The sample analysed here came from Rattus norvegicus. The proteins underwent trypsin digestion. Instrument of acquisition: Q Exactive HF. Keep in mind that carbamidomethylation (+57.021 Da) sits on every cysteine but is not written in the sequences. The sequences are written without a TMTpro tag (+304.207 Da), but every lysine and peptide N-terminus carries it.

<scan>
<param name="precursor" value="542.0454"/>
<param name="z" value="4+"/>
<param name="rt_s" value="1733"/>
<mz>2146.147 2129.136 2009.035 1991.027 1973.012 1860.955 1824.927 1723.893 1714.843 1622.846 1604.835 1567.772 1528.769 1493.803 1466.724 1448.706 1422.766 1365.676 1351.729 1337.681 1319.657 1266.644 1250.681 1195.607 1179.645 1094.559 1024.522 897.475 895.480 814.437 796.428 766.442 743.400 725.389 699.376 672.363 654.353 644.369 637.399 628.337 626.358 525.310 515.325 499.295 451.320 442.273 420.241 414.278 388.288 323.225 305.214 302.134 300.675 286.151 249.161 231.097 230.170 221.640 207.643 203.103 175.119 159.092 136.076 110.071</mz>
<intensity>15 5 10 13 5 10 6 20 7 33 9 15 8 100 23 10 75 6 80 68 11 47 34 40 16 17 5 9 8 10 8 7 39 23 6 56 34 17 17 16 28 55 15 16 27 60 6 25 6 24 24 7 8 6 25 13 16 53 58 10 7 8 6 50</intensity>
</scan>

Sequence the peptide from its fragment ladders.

In neutral form, the 4+ precursor at m/z 542.0454 has a mass of 2164.152 Da.

y series | from C-terminus | start H2O + H+ (19.018):
y1 451.320: +432.302 = K(+304.21)
y2 637.399: +186.079 = W
y3 766.442: +129.043 = E
y4 895.480: +129.038 = E
y6 1179.645: +284.165 = a mass that would fit Q + R
y7 1250.681: +71.036 = A
y8 1351.729: +101.048 = T
y9 1422.766: +71.037 = A
y10 1493.803: +71.037 = A
y11 1622.846: +129.043 = E
y12 1723.893: +101.047 = T
The gap from the last y ion to the whole peptide (MH+) is 441.27, which corresponds to H with the terminal +304.21

From the N-terminus, the b series, with one proton (1.007) as its origin:
b1 442.273: +441.266 = H with the terminal +304.21
b3 672.363: +230.090 = a mass that would fit E + T, or M + V
b4 743.400: +71.037 = A
b5 814.437: +71.037 = A
b? 1528.769: +714.332 = residues not identified by this step
b? 1714.843: +186.074 = W
Whole peptide (MH+, less water) minus the last b ion: 432.31 = K(+304.21)

Result: HTEAATA[284.165 Da]EEWK, incomplete where a mass is shown.

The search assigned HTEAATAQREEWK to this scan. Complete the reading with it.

- QR: calculated 284.160, observed 284.165
Whole peptide: calculated 2164.152 Da, measured 2164.152.

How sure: firm
Annotated peaks:
| m/z | ion |
|---|---|
| 110.071 | imm H |
| 159.092 | imm W |
| 203.103 | int. TE-CO |
| 221.640 | b1++ |
| 231.097 | int. TE |
| 286.151 | int. RE |
| 302.134 | int. TEA |
| 305.214 | cleaved tag |
| 414.278 | a1 |
| 442.273 | b1 |
| 451.320 | y1 |
| 515.325 | a2 |
| 525.310 | b2-H2O |
| 637.399 | y2 |
| 644.369 | a3 |
| 654.353 | b3-H2O |
| 672.363 | b3 |
| 725.389 | b4-H2O |
| 743.400 | b4 |
| 766.442 | y3 |
| 796.428 | b5-H2O |
| 814.437 | b5 |
| 895.480 | y4 |
| 897.475 | b6-H2O |
| 1179.645 | y6 |
| 1250.681 | y7 |
| 1351.729 | y8 |
| 1422.766 | y9 |
| 1493.803 | y10 |
| 1528.769 | b11 |
| 1604.835 | y11-H2O |
| 1622.846 | y11 |
| 1714.843 | b12 |
| 1723.893 | y12 |